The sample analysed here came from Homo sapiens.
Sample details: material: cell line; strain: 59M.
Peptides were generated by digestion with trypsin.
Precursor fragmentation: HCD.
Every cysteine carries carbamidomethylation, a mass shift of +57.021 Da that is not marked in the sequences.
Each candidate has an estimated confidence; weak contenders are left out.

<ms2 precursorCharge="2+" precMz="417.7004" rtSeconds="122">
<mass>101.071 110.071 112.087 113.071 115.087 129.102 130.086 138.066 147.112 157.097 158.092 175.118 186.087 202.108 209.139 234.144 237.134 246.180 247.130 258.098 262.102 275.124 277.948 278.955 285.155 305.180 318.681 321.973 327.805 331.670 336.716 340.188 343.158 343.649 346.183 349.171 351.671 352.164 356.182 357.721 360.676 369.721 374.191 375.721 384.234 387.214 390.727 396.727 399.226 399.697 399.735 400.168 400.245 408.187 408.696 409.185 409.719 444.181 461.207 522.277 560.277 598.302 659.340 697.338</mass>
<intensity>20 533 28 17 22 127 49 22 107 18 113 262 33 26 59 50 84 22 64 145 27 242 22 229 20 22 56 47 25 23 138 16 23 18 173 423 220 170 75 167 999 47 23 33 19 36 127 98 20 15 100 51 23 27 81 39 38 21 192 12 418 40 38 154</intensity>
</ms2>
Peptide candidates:
#1 HHVN[+0.9840]GNR [very strong]
Modified residues: deamidation on N4
Elemental formula: C33H51N15O11
Calculated mass: 833.3892 Da
Mass error: -3.6 ppm
Matched intensity: 45%
Organism: Homo sapiens
Precursor neutral mass: 833.386 Da
Assigned peaks: imm. H at 110.071, imm. R-NH3 at 112.087, y1-NH3 at 158.092, y1 at 175.118, internal HV-CO at 209.139, internal HV at 237.134, a2 at 247.130, b2 at 275.124, y3 at 346.183, y6++ at 349.171, b3-H2O at 356.182, b3 at 374.191, p-H2O++ at 408.696, p-NH3++ at 409.185, y4-NH3 at 444.181, y4 at 461.207, y5 at 560.277, y6 at 697.338